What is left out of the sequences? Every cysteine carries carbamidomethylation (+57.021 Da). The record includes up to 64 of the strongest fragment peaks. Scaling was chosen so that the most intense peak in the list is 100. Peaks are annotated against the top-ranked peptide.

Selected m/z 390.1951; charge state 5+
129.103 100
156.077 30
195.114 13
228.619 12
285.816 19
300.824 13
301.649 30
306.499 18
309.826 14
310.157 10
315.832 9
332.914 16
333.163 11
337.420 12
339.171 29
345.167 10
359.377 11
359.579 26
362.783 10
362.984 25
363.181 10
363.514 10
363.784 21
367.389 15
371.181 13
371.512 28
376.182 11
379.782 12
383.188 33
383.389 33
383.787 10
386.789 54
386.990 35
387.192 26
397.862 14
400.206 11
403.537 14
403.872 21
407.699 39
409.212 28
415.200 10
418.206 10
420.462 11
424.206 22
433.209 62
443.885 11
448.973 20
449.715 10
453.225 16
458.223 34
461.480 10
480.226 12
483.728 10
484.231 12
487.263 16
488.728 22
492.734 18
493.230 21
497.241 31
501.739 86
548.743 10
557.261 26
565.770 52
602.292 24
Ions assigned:
y1: 156.077
y4^2+: 228.619
y7^2+: 407.699
y8^2+: 458.223
y9^2+: 501.739
y10^2+: 565.770
b4: 487.263
b5: 602.292
b5^2+: 301.649
b6^2+: 345.167
b7^2+: 409.212
b8^3+: 315.832
y8-NH3^2+: 449.715
y9-H2O^2+: 492.734
y9-NH3^2+: 493.230
y10-NH3^2+: 557.261
b7-H2O^2+: 400.206
precursor-NH3^5+: 386.789
precursor-NH3^5+ isotope: 386.990
precursor-NH3^5+ 2nd isotope: 387.192
Potential peptides:
  DKRSDSKQSTSRDGSRH | 99%
PTMs: none; Formula: C74H127N31O31; Calculated mass: 1945.9314 Da; Matched intensity: 41%; Cleavages seen: 9 of 16; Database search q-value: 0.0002; Source protein: Biorientation of chromosomes in cell division protein 1-like 1 isoform X1 (LOC113494958, A0A7E5VM79); Protein positions: 446-462; Precursor neutral mass: 1945.939 Da

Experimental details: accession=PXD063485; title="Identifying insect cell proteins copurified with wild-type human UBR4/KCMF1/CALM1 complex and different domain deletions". Origin (species): Trichoplusia ni. Sample details: strain: High Five cells; material: purified recombinant human UBR4/KCMF1/CALM1 complex with copurified insect proteins; extract: HisTrap affinity and size-exclusion purification. The digesting enzyme was Asp-N. The fragmentation method was HCD, and the measurements were made on Orbitrap Exploris 480.